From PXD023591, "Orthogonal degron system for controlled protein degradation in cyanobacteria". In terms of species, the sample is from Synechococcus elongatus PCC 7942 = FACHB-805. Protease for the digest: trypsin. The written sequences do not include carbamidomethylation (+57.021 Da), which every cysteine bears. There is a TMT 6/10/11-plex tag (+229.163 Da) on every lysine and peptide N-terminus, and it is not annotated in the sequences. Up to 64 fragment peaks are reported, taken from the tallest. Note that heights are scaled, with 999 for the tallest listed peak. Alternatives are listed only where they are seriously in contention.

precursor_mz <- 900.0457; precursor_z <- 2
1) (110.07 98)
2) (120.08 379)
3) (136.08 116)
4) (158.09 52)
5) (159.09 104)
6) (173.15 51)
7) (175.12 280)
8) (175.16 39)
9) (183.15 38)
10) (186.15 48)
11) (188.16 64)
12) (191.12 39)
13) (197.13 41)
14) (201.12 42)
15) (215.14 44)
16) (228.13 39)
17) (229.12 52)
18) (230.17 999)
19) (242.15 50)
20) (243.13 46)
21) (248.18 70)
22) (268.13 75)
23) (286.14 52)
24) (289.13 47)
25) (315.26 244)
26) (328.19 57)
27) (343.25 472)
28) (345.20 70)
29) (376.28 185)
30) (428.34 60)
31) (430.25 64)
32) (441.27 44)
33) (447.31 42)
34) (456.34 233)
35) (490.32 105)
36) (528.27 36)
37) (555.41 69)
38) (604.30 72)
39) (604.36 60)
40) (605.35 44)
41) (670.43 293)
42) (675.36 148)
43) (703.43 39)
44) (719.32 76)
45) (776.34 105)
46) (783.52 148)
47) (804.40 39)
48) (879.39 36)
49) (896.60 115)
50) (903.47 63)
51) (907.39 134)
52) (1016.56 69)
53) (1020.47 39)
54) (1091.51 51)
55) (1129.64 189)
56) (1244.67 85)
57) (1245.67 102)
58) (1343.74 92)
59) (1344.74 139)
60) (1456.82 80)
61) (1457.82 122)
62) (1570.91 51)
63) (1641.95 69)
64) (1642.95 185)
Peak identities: 175.12 [y_1 +R]; 675.36 [y_7]; 804.40 [y_8 +E]; 903.47 [y_9 +V]; 1016.56 [y_10 +I]; 1129.64 [y_11 +L]; 1244.67 [y_12 +D]; 1343.74 [y_13 +V]; 1456.82 [y_14 +I]; 343.25 [b_1 +L]; 456.34 [b_2 +I]; 555.41 [b_3 +V]; 670.43 [b_4 +D]; 783.52 [b_5 +L]; 896.60 [b_6 +I]; 158.09 [y_1-17]; 289.13 [y_2-17]; 315.26 [a_1]; 428.34 [a_2]; 228.13 [int. GGL]; 242.15 [int. GLA]; 268.13 [int. VEG-18]; 286.14 [int. VEG]; 328.19 [int. IVD]; 441.27 [int. IVDL]; 230.17 [tag ion]; 1245.67 [y_12 iso1]; 1344.74 [y_13 iso1]; 1457.82 [y_14 iso1]
Assignment: LIVDLIVEGGLAAMR (90%)
Precursor mass error: +10.0 ppm